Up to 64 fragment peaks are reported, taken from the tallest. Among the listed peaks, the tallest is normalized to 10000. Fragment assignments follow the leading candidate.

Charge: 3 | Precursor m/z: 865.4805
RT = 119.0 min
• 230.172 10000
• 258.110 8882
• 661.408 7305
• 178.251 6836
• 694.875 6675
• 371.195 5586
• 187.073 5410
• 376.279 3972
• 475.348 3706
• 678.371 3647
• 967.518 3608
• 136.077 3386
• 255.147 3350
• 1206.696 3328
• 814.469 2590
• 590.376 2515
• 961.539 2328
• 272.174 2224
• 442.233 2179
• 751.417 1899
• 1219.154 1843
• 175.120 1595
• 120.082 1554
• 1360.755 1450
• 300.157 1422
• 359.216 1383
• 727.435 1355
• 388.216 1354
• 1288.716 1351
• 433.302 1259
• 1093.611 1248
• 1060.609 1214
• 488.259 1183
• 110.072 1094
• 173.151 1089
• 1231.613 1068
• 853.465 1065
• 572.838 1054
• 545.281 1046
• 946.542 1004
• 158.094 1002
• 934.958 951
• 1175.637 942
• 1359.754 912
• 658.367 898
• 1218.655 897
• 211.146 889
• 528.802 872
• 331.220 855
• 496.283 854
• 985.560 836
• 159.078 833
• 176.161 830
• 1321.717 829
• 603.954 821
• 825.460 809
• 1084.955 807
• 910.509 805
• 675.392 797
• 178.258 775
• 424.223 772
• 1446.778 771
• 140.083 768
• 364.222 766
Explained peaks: intact tag 230.172, y5 661.408, b8++ 694.875, b13++ 967.518, immonium Y 136.077, y2-NH3 255.147, y10 1206.696, y2 272.174, b9++ 751.417, y1 175.120, immonium F 120.082, int(EGL) 300.157, b1 359.216, y9 1093.611, b2 488.259, b11++ 853.465, b6++ 572.838, b3 545.281, y8 946.542, y1-NH3 158.094, b4 658.367, a1 331.220, y11 1321.717
Proposed peptide: (tmt)-EEGLK(tmt)EEDLFGLDYLLPR
Match probability: 99%
Mods: a TMT 6/10/11-plex tag on the N-terminus and a TMT 6/10/11-plex tag on K5; Calculated mass: 2593.4045 Da; Error: +5.8 ppm; Explained intensity: 43%; Backbone bonds with an ion: 13 of 17; Protein's organism: Desulfitobacterium hafniense; Residues whose order the peaks leave open: K5-E6, L12-D13, Y14-L16

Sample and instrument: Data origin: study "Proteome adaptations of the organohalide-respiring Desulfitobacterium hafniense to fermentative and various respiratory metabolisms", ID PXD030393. The sample originates from Desulfitobacterium hafniense DCB-2. Experimental condition: strain: DCB-2; material: cells; extract: OFF-Gel peptide fraction; fraction: 01. Digested with trypsin. Data were collected with HCD fragmentation on Orbitrap Fusion Lumos.